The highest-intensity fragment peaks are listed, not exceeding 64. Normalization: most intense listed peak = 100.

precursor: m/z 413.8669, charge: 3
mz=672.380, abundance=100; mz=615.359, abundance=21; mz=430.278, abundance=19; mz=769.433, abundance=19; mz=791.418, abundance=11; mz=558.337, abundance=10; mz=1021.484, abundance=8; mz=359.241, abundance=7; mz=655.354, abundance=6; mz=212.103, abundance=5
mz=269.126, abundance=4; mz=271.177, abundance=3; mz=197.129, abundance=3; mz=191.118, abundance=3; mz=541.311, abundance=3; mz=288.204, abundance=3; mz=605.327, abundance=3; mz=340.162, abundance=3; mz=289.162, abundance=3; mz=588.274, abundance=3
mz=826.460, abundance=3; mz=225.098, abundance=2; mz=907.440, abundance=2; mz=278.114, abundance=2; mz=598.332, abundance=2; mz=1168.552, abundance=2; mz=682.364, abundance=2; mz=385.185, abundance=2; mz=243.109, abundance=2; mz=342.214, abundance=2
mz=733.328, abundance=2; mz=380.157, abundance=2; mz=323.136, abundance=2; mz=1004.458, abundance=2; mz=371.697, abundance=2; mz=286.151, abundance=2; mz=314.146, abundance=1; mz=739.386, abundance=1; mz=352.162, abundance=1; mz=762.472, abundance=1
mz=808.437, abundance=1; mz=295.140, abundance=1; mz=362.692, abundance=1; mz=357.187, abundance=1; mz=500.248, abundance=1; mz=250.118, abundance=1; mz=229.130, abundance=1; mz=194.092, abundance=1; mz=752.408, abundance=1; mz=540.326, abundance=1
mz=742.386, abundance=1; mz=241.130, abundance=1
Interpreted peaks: 191.118 [a2+]; 289.162 [y3+]; 588.274 [y6+]; 907.440 [y8+]; 1004.458 [y9-NH3+]; 1021.484 [y9+]; 1168.552 [y10+]
Proposed sequence: AFNYRPSN(deam)GGR
Confidence: 70%
Observed mass: 1238.579 Da

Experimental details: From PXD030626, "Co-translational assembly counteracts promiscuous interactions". The sample originates from Saccharomyces cerevisiae. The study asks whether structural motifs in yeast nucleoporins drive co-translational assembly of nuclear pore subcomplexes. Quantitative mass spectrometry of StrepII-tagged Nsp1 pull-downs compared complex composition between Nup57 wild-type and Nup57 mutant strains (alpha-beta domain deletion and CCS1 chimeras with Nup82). Sample details: material: affinity pull-down eluate. Digestion was done with trypsin. The data come from Orbitrap Fusion Lumos. The software merged each recognised isotope cluster into one peak at charge 1.